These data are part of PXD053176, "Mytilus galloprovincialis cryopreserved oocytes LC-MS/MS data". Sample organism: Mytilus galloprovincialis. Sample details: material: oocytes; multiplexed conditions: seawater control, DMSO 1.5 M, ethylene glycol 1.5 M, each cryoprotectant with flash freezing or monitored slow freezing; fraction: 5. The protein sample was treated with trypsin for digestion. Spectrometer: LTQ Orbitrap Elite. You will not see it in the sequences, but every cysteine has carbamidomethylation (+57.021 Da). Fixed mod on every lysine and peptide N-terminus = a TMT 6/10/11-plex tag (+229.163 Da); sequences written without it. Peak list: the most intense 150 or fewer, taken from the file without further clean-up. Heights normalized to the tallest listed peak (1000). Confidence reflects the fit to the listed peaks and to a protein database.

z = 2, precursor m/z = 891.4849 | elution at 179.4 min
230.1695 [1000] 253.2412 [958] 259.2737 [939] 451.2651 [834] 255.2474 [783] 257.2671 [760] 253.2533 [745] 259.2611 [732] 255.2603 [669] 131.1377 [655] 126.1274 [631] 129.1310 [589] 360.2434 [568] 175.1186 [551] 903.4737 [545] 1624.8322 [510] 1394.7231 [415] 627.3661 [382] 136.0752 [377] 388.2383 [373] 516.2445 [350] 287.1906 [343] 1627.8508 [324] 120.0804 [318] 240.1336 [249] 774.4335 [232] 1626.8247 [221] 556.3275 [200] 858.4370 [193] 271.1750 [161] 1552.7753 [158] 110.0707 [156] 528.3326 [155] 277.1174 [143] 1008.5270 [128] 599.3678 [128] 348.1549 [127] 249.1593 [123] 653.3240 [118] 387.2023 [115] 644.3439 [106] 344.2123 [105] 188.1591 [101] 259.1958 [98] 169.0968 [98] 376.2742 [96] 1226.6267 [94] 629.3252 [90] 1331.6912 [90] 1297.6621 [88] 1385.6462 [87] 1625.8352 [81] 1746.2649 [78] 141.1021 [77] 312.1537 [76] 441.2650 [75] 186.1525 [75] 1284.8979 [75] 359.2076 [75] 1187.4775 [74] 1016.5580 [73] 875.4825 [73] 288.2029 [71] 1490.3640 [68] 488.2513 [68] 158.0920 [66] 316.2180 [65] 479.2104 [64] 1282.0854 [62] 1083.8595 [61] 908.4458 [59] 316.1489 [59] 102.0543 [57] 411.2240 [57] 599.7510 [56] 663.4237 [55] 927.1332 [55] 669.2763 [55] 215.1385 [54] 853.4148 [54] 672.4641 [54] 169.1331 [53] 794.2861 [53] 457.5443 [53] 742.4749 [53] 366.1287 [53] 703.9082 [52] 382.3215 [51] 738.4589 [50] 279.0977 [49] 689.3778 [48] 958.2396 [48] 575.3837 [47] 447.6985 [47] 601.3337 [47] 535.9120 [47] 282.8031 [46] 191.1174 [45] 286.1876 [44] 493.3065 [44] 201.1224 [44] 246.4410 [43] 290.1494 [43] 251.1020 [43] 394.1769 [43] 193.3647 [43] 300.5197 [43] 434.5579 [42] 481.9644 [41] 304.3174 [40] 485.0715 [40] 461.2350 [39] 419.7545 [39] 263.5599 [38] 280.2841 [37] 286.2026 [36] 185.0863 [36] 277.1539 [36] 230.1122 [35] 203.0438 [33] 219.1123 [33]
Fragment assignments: 230.1695 (intact tag), 451.2651 (y3), 131.1377 (tag reporter), 126.1274 (tag reporter), 129.1310 (tag reporter), 360.2434 (a2), 175.1186 (y1), 903.4737 (b7), 1394.7231 (y12), 627.3661 (b5), 136.0752 (Imm-Y), 388.2383 (b2), 516.2445 (internal PAAFE), 287.1906 (b1), 120.0804 (Imm-F), 240.1336 (internal PAA), 774.4335 (b6), 556.3275 (b4), 271.1750 (y2-NH3), 528.3326 (a4), 1008.5270 (y8), 599.3678 (a5), 348.1549 (internal AFE), 653.3240 (y5), 387.2023 (internal PAAF), 259.1958 (a1), 1226.6267 (y10), 629.3252 (internal PAAFEI), 1331.6912 (b11), 1016.5580 (b8), 875.4825 (a7), 288.2029 (y2), 158.0920 (y1-NH3), 479.2104 (internal LSDY), 316.1489 (internal LSD), 102.0543 (Imm-E), 366.1287 (internal SDY), 290.1494 (internal AAF), 461.2350 (internal AFEI)
Likeliest peptide: GTPAAFEILSDYIR - 0.99
PTMs: only the fixed ones
Calculated monoisotopic mass: 1780.9562 Da
Bonds covered: 11 of 13
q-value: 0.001
Stretches of unproven order: P3-A4, S10-D11